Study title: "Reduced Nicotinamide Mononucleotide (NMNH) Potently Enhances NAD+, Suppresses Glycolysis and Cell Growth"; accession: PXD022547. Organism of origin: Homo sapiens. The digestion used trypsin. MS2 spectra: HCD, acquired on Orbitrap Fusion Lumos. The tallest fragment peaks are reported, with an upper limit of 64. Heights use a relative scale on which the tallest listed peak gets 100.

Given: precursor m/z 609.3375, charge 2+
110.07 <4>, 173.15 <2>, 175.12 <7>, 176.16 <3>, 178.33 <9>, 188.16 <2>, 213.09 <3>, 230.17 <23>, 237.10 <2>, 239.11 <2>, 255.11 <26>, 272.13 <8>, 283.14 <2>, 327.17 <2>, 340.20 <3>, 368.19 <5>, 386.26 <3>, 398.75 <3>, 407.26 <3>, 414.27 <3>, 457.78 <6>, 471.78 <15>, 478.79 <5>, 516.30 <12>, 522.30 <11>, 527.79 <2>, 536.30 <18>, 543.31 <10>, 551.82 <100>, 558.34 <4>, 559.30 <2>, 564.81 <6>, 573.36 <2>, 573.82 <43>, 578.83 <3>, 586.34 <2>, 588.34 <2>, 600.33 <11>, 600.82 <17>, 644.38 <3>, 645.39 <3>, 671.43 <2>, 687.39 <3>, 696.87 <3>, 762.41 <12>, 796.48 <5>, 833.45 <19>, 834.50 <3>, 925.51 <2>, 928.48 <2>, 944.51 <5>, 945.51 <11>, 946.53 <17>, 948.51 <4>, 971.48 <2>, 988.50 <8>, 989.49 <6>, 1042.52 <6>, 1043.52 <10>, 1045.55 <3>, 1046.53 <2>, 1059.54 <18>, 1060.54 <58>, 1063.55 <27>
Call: DRIAK(+229.16)EEGA - near certain, 99%
Modifications: a TMT 6/10/11-plex tag on K5
Calculated monoisotopic mass: 1216.6615 Da
Mass error: -0.8 ppm
Cleavages seen: 8 of 8
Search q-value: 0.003
From protein: Large ribosomal subunit protein uL3 (RPL3, P39023)
Measured neutral mass: 1216.660 Da
Peak identities:
110.07 <4> n/a, 173.15 <2> n/a, 175.12 <7> n/a, 176.16 <3> n/a, 178.33 <9> n/a, 188.16 <2> n/a, 213.09 <3> n/a, 230.17 <23> whole tag, 237.10 <2> n/a, 239.11 <2> n/a, 255.11 <26> b2-NH3, 272.13 <8> b2, 283.14 <2> n/a, 327.17 <2> n/a, 340.20 <3> n/a, 368.19 <5> b3-NH3, 386.26 <3> n/a, 398.75 <3> b5-NH3++, 407.26 <3> b5++, 414.27 <3> n/a, 457.78 <6> n/a, 471.78 <15> b6++, 478.79 <5> n/a, 516.30 <12> n/a, 522.30 <11> n/a, 527.79 <2> b7-NH3++, 536.30 <18> b7++, 543.31 <10> y8-NH3++, 551.82 <100> y8++, 558.34 <4> internal AK(+229.16)E, 559.30 <2> n/a, 564.81 <6> b8++, 573.36 <2> n/a, 573.82 <43> n/a, 578.83 <3> n/a, 586.34 <2> n/a, 588.34 <2> n/a, 600.33 <11> precursor-H2O++, 600.82 <17> precursor-NH3++, 644.38 <3> n/a, 645.39 <3> n/a, 671.43 <2> internal IAK(+229.16)E, 687.39 <3> internal AK(+229.16)EE, 696.87 <3> n/a, 762.41 <12> y5, 796.48 <5> b5-NH3, 833.45 <19> y6, 834.50 <3> n/a, 925.51 <2> n/a, 928.48 <2> n/a, 944.51 <5> n/a, 945.51 <11> n/a, 946.53 <17> y7, 948.51 <4> n/a, 971.48 <2> n/a, 988.50 <8> n/a, 989.49 <6> n/a, 1042.52 <6> n/a, 1043.52 <10> n/a, 1045.55 <3> n/a, 1046.53 <2> n/a, 1059.54 <18> n/a, 1060.54 <58> n/a, 1063.55 <27> n/a